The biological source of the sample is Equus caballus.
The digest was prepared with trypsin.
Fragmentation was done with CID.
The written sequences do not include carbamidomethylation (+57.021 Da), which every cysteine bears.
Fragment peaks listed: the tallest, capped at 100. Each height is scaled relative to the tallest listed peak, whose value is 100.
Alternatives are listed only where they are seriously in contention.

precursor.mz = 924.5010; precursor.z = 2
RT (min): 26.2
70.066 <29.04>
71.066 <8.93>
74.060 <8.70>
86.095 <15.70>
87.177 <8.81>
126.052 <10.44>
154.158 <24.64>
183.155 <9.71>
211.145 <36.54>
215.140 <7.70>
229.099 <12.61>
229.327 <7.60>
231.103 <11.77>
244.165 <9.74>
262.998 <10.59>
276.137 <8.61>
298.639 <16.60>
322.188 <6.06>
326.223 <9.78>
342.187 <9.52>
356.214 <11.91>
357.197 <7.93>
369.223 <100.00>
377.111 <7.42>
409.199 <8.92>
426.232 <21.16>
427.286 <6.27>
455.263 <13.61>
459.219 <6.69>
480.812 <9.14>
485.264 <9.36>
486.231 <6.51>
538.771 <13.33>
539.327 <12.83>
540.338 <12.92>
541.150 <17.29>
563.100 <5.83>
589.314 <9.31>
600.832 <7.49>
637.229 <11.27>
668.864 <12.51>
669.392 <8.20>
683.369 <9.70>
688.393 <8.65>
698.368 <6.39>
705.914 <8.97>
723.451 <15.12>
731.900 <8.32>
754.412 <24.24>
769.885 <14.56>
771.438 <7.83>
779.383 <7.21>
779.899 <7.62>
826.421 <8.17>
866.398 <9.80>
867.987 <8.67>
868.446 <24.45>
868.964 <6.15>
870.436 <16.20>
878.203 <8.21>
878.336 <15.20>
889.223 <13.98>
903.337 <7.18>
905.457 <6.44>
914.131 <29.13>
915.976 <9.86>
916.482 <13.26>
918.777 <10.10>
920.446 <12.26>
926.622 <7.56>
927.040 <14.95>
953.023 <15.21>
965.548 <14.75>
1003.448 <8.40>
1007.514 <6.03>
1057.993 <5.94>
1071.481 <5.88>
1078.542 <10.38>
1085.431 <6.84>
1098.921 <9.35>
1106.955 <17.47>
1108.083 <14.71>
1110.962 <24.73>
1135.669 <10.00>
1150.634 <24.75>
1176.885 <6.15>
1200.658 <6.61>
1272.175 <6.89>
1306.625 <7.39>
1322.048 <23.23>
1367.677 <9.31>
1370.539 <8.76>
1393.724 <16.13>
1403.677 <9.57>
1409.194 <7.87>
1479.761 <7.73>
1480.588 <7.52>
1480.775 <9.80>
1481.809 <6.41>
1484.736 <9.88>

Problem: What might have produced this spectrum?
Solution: IPMLGWGQNQALGLPPR
Confidence: 99%
Lower-ranked matches: none in contention

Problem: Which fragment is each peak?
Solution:
70.07: immonium P
86.10: immonium L/I
211.15: b2
342.19: b3
369.22: y3
455.26: b4
539.33: y5
668.86: y12++
698.37: b6
723.45: y7
915.98: prec-NH3++
916.48: prec-NH3++ isotope
965.55: y9
1150.63: y11
1393.72: y13
1479.76: b14
1480.78: b14 isotope

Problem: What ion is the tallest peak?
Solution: mz=369.223; ion=y3; description=the last 3 residues (PPR), charge 1+

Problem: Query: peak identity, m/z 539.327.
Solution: The ion observed at m/z 539.327 is y5. It represents the last 5 residues (GLPPR), charge 1+.